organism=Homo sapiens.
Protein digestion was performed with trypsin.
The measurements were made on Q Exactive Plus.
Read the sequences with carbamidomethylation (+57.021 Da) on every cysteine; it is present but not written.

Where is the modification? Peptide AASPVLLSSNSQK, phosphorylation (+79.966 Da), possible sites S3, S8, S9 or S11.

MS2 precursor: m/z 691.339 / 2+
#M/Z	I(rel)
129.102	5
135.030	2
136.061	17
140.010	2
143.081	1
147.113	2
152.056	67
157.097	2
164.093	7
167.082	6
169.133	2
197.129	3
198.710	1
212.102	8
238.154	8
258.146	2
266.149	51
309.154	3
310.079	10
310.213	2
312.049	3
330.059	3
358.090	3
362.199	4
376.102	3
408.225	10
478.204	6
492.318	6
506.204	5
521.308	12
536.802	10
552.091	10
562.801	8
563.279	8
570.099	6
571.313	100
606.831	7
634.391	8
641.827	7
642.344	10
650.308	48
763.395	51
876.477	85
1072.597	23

The observation of y6 at 650.308, y7 at 763.395 and y8 at 876.477 is consistent with S3 and inconsistent with S8. On the basis of y6 at 650.308, y7 at 763.395 and y8 at 876.477, the site that fits is S3, not S9. Ion(s) y6 at 650.308, y7 at 763.395 and y8 at 876.477: match for S3, no match for S11. The modification is placed on S3, which gives AAS[+79.9663]PVLLSSNSQK.

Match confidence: 0.99
Fragment assignments: y1 147.113; y3 362.199; y5 563.279; y6 650.308; y7 763.395; y8 876.477; y10 1072.597; y10(2+) 536.802; b2 143.081; b3 310.079; b5 506.204; y1-18 129.102; y2-17 258.146; y11-98(2+) 571.313; y12-98(2+) 606.831; b3-98 212.102; b4-98 309.154; b5-98 408.225; b6-98 521.308; b7-98 634.391; a5 478.204; prec-98(2+) 642.344; PV-28 internal 169.133; PV internal 197.129; PVL internal 310.213